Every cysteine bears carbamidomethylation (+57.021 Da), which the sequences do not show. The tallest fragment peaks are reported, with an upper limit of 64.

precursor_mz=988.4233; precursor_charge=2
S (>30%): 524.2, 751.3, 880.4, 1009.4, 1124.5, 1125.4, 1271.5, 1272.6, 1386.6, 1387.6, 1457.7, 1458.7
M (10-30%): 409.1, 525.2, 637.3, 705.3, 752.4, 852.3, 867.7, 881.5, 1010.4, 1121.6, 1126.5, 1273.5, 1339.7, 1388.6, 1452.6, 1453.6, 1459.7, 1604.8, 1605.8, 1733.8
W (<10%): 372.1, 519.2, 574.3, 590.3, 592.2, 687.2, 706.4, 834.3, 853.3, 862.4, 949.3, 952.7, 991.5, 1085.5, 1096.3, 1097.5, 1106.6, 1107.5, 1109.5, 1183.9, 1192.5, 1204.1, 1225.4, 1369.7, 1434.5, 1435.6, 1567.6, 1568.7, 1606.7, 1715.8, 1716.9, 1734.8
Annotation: y(3) +FDK 409.1, y(4) +D 524.2, y(5) +I 637.3, y(6) +N 751.3, y(7) +E 880.4, y(8) +E 1009.4, y(9) +D 1124.5, y(10) +F 1271.5, y(11) +D 1386.6, y(12) +A 1457.7, y(13) +F 1604.8, y(14) +E 1733.8, y(14)^2 867.7, b(3) +LEE 372.1, b(4) +F 519.2, b(5) +A 590.3, b(6) +D 705.3, b(7) +F 852.3, b(9) +DE 1096.3, b(10) +E 1225.4, b(11) +N 1339.7, b(12) +I 1452.6, b(13) +D 1567.6, y(7)-H2O 862.4, y(8)-H2O 991.5, y(9)-NH3 1107.5, y(14)-H2O 1715.8, b(6)-H2O 687.2, b(7)-H2O 834.3, b(8)-H2O 949.3, b(12)-H2O 1434.5, b(12)-NH3 1435.6, y(4) isotope 525.2, b(6) isotope 706.4, y(6) isotope 752.4, b(7) isotope 853.3, y(7) isotope 881.5, y(8) isotope 1010.4, y(9) isotope 1125.4, y(10) isotope 1272.6, y(11) isotope 1387.6, b(12) isotope 1453.6, y(12) isotope 1458.7, b(13) isotope 1568.7, y(13) isotope 1605.8, y(14)-H2O isotope 1716.9, y(14) isotope 1734.8
Proposed peptide: LEEFADFDEENIDFDK
Estimated probability: 0.99
Other possibilities: -
Chemical formula: C88H122N18O34
Calculated monoisotopic mass: 1974.8371 Da
Share of listed intensity explained: 87%
Bonds covered: 12 of 15
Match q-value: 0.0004
Protein's organism: Mesomycoplasma hyopneumoniae
Measured neutral mass: 1974.832 Da
Stretches of unproven order: L1-E2, F14-K16

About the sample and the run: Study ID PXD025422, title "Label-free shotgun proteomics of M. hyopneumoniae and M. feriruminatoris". Organisms in this study: Mesomycoplasma hyopneumoniae 232 and Mycoplasma feriruminatoris. Enzyme used for proteolysis: trypsin. Spectra were recorded on LTQ Orbitrap Velos using CID fragmentation. Fragment m/z values are accurate only to about 0.5.